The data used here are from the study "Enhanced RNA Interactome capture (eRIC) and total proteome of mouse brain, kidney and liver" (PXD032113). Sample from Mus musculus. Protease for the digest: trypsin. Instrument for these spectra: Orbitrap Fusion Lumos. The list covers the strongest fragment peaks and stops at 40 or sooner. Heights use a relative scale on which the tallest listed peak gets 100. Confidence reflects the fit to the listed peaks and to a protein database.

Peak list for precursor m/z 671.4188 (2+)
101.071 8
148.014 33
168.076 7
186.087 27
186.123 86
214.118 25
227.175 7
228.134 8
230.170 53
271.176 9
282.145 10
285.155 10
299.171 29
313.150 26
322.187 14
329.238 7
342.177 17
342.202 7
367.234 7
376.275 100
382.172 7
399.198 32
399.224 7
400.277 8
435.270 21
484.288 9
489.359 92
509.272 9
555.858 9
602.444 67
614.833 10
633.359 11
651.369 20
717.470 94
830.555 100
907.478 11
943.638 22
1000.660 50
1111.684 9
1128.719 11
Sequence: NVQGIIDILK[TMT6plex]
Estimated confidence: confident, 99%
Other candidates: none
Mods: a TMT 6/10/11-plex tag on K10
Elemental formula: C58[13C]4H109N14[15N]O17
Monoisotopic mass: 1340.8230 Da
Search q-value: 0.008
Protein's organism: Mus musculus
What each peak is:
101.071 8 immonium Q
148.014 33 ?
168.076 7 ?
186.087 27 internal QG
186.123 86 a2+
214.118 25 b2+
227.175 7 internal II
228.134 8 internal VQ
230.170 53 cleaved tag
271.176 9 ?
282.145 10 ?
285.155 10 internal VQG
299.171 29 internal QGI
313.150 26 ?
322.187 14 ?
329.238 7 ?
342.177 17 b3+
342.202 7 internal IID
367.234 7 ?
376.275 100 y1+
382.172 7 b4-NH3+
399.198 32 b4+
399.224 7 internal GIID
400.277 8 ?
435.270 21 ?
484.288 9 ?
489.359 92 y2+
509.272 9 ?
555.858 9 y8-H2O++
602.444 67 y3+
614.833 10 ?
633.359 11 ?
651.369 20 ?
717.470 94 y4+
830.555 100 y5+
907.478 11 ?
943.638 22 y6+
1000.660 50 y7+
1111.684 9 y8-NH3+
1128.719 11 y8+